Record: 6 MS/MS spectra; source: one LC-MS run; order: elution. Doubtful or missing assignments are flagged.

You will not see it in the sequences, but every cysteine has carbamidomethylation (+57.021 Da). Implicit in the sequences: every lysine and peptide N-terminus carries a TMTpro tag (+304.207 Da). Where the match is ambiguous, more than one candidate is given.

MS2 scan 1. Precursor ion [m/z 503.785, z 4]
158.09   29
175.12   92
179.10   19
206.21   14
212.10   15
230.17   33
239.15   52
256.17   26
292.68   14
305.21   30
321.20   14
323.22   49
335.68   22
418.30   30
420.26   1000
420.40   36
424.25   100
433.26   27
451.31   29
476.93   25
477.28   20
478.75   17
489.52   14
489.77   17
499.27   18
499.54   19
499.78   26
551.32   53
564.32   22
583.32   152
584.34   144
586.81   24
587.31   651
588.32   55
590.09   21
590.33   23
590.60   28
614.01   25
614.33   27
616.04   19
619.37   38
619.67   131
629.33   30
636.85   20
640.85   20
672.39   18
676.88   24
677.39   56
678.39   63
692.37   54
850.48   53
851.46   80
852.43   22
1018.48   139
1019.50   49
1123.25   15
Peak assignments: y1 +R 175.12; y5 584.34; y5^2 292.68; y7^2 +VR 420.26; y10^2 +PND 583.32; b1 +L 418.30; b5^2 424.25; b8^2 +PND 587.31; b10^3 +VR 476.93; y1-NH3 158.09; y3-NH3^2 179.10; internal PN 212.10; internal VR 256.17; tag ion 305.21
Likeliest peptide: LTGRDPNDVRPIQAR - probable
Molecular formula: C79[13C]7H147N27[15N]2O26

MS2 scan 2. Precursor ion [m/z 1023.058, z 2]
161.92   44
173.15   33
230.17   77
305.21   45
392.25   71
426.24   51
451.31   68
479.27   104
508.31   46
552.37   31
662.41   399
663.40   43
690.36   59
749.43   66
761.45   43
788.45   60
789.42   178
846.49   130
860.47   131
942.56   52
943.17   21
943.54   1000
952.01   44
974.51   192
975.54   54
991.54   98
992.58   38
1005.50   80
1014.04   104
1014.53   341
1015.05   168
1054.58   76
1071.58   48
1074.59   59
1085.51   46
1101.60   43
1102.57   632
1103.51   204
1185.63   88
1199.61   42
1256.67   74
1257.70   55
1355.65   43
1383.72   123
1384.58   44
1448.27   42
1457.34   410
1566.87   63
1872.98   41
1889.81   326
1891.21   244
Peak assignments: y1 +K 451.31; y4 +PGG 662.41; y5 +S 749.43; y6 +P 846.49; y7 +P 943.54; y8 +Q 1071.58; y9 +N 1185.63; y10 +A 1256.67; y13 +PNV 1566.87; b1 +S 392.25; b2 +S 479.27; b4 +PN 690.36; b5 +V 789.42; b6 +A 860.47; b7 +N 974.51; b8 +Q 1102.57; b9 +P 1199.61; b11 +PS 1383.72; y8-NH3 1054.58; prec-H2O^2 1014.04; prec-NH3^2 1014.53; tag ion 305.21
Likeliest peptide: SSPNVANQPPSPGGK - confident
Molecular formula: C76[13C]14H147N21[15N]4O28

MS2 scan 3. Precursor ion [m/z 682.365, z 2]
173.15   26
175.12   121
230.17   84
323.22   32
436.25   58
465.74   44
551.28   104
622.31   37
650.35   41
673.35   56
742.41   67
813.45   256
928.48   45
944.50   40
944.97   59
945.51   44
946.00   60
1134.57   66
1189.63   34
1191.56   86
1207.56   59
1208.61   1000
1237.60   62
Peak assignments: y1 +R 175.12; y8 742.41; y9 +A 813.45; y10 +D 928.48; b1 +M 436.25; b2 +D 551.28; b3 +A 622.31; b10 1189.63; prec-H2O^2 673.35
Likeliest peptide: MDAPASAAAVR - probable
Molecular formula: C51[13C]7H99N15[15N]2O18S

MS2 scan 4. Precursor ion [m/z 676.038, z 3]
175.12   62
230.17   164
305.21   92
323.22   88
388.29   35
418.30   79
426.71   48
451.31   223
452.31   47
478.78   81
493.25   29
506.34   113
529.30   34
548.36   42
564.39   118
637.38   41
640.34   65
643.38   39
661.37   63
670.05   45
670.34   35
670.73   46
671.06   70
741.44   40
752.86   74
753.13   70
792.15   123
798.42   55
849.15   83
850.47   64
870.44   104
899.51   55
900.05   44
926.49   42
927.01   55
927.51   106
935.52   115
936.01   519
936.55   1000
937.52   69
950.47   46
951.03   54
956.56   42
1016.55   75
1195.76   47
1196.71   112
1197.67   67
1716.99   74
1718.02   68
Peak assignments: y1 +R 175.12; y9 956.56; y9^2 478.78; y10^2 +T 529.30; y12^2 +EV 643.38; b3 +MGF 640.34; b5 +TE 870.44; b15^2 926.49; prec-H2O^3 670.05; tag ion 305.21
Likeliest peptide: MGFTEVTPVTGASLRR - probable
Molecular formula: C82[13C]7H149N23[15N]2O26S

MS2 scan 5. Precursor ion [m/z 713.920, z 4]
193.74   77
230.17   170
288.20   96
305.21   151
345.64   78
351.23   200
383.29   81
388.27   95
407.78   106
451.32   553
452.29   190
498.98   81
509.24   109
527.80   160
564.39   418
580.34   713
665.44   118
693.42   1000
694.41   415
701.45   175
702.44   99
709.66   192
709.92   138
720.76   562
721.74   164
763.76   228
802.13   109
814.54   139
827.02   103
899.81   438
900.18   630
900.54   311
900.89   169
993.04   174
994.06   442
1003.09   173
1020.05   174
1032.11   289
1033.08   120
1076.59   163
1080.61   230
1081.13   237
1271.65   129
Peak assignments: y1 +K 451.32; y2 +L 564.39; y3 +H 701.45; y3^2 351.23; y4 +L 814.54; y4^2 407.78; y12^2 1032.11; y13^2 +P 1080.61; y13^3 720.76; b2 +FQ 580.34; b3 +I 693.42; b12^2 1020.05; b13^2 +L 1076.59; b14^3 +H 763.76; prec-NH3^4 709.66
Likeliest peptide: FQIPPNAELKYELHLK - likely; or FQIPPNAELKYEIHLK - unlikely
I/L variants: identical fragment masses.

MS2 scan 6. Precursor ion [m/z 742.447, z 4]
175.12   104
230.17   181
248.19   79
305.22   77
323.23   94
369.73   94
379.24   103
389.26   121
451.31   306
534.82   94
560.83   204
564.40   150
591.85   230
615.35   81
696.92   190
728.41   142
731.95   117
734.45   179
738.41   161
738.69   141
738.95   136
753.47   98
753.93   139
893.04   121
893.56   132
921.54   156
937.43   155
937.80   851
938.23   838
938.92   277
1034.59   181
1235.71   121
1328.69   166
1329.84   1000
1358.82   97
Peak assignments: y1 +R 175.12; y4^2 +KIG 389.26; y7^2 +EVD 560.83; y8 +D 1235.71; y13^2 893.04; b4^2 534.82; b5^2 +N 591.85; b7^2 +PL 696.92; b8^2 +I 753.47
Likeliest peptide: TKTENPLILIDEVDKIGR - probable
Molecular formula: C114[13C]21H231N27[15N]6O39

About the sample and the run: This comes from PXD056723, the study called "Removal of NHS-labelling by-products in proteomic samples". Species in the dataset: Homo sapiens and Bos taurus. Proteolysis was carried out with trypsin. Acquisition: HCD on Orbitrap Ascend.